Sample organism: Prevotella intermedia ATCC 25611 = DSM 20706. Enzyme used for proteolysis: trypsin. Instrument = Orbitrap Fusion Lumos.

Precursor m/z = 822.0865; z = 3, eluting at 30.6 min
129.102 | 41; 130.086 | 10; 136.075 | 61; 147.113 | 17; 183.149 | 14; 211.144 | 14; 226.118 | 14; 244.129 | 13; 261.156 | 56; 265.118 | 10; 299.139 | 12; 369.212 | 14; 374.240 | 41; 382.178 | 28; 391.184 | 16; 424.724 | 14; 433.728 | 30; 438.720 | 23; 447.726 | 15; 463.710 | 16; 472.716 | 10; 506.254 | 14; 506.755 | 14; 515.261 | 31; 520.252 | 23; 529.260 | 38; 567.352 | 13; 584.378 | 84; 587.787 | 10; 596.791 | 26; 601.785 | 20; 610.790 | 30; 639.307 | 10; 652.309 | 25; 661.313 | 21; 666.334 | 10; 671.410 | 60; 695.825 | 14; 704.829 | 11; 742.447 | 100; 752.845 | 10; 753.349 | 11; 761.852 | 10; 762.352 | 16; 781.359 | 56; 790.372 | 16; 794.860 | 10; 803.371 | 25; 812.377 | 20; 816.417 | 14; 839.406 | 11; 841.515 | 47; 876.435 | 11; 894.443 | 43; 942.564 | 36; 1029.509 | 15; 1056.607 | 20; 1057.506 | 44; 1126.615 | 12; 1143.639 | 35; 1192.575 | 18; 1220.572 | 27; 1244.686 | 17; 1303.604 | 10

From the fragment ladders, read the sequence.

Precursor neutral mass is 2463.238 Da (m/z 822.0865, charge state 3+).

In the y series, reading runs from the C-terminus and begins at water plus a proton (19.018):
y1 147.113: +128.095 = K
y2 261.156: +114.043 = N
y3 374.240: +113.084 = L/I
y5 584.378: +210.138 = tentatively L/I + P, order unknown
y6 671.410: +87.032 = S
y7 742.447: +71.037 = A
y8 841.515: +99.068 = V
y9 942.564: +101.049 = T
y10 1056.607: +114.043 = N
y11 1143.639: +87.032 = S
y12 1244.686: +101.047 = T
From the last y ion to the intact peptide (MH+): 1219.56 = a gap, left open

The b ladder begins at 1.007 (a proton) and is read from the N-terminus:
b 666.334: +665.327 = a gap, left open
b 781.359: +115.025 = D
b 894.443: +113.084 = L/I
b 1057.506: +163.063 = Y
b 1220.572: +163.066 = Y

Together the steps give [665.327]DLYYTSNTVAS[210.138]LNK, with each open stretch written as its mass. Any L could be I.

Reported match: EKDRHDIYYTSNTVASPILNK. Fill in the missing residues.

665.327 = EKDRH (calculated 665.325)
210.138 = PI (calculated 210.137)
Calculated mass 2463.239 Da; observed 2463.238 Da.

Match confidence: 0.99
Marked peaks: {"129.102": "y(1)-H2O", "130.086": "y(1)-NH3", "136.075": "Imm-Y", "147.113": "y(1)", "183.149": "internal-PI-CO", "211.144": "internal-PI", "244.129": "y(2)-NH3", "261.156": "y(2)", "265.118": "internal-YT", "369.212": "internal-ASPI", "374.240": "y(3)", "382.178": "b(6)-H2O++", "391.184": "b(6)++", "438.720": "b(7)-H2O++", "447.726": "b(7)++", "520.252": "b(8)-H2O++", "529.260": "b(8)++", "567.352": "y(5)-NH3", "584.378": "y(5)", "601.785": "b(9)-H2O++", "610.790": "b(9)++", "652.309": "b(10)-H2O++", "661.313": "b(10)++", "666.334": "b(5)", "671.410": "y(6)", "695.825": "b(11)-H2O++", "704.829": "b(11)++", "742.447": "y(7)", "752.845": "b(12)-H2O++", "753.349": "b(12)-H2O++ isotope", "761.852": "b(12)++", "762.352": "b(12)++ isotope", "781.359": "b(6)", "803.371": "b(13)-H2O++", "812.377": "b(13)++", "816.417": "prec-NH3+++", "841.515": "y(8)", "876.435": "b(7)-H2O", "894.443": "b(7)", "942.564": "y(9)", "1029.509": "a(8)", "1056.607": "y(10)", "1057.506": "b(8)", "1126.615": "y(11)-NH3", "1143.639": "y(11)", "1192.575": "a(9)", "1220.572": "b(9)", "1244.686": "y(12)", "1303.604": "b(10)-H2O"}